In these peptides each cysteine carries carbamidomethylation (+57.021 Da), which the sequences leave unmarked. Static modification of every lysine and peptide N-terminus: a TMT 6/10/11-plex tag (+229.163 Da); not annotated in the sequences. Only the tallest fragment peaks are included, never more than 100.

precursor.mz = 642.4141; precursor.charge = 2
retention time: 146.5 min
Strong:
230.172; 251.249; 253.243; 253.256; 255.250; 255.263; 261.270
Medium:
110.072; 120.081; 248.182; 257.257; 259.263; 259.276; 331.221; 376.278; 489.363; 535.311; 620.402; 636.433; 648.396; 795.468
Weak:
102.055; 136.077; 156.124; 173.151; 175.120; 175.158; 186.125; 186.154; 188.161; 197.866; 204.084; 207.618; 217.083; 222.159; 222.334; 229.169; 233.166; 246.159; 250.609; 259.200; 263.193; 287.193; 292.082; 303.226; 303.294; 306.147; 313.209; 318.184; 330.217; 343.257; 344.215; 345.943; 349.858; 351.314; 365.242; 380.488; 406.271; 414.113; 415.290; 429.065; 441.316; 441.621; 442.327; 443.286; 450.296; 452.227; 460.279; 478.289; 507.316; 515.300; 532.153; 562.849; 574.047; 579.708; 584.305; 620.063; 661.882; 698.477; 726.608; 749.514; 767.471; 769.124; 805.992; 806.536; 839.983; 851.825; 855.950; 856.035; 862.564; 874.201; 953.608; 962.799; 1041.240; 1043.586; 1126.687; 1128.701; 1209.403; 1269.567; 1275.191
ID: TFGIFIK, probability 0.99
Modified residues: only the fixed ones | Chemical formula: C58[13C]8H104N10[15N]2O13 | Calculated mass: 1282.8055 Da | Mass error: +6.3 ppm | Cleavages seen: 6 of 6 | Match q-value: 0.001 | From protein: Cadherin domain-containing protein (MGAL_10B018483, A0A8B6CGP2) | Location: 115-121 | Organism: Mytilus galloprovincialis
Identified fragments: 120.081 = imm. F, 230.172 = intact tag, 303.226 = a1, 331.221 = b1, 376.278 = y1, 450.296 = a2, 460.279 = b2-H2O, 478.289 = b2, 489.363 = y2, 507.316 = a3, 535.311 = b3, 620.402 = a4, 636.433 = y3, 648.396 = b4, 749.514 = y4, 767.471 = a5, 795.468 = b5, 806.536 = y5, 953.608 = y6

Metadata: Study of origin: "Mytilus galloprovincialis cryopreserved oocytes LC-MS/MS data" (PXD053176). Sample species: Mytilus galloprovincialis. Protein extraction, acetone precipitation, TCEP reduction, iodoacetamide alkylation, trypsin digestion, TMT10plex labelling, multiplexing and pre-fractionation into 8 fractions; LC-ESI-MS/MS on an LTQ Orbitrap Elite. Conditions of this sample: material: oocytes; multiplexed conditions: seawater control, DMSO 1.5 M, ethylene glycol 1.5 M, each cryoprotectant with flash freezing or monitored slow freezing; fraction: 8. Protease used: trypsin. Acquisition instrument: LTQ Orbitrap Elite.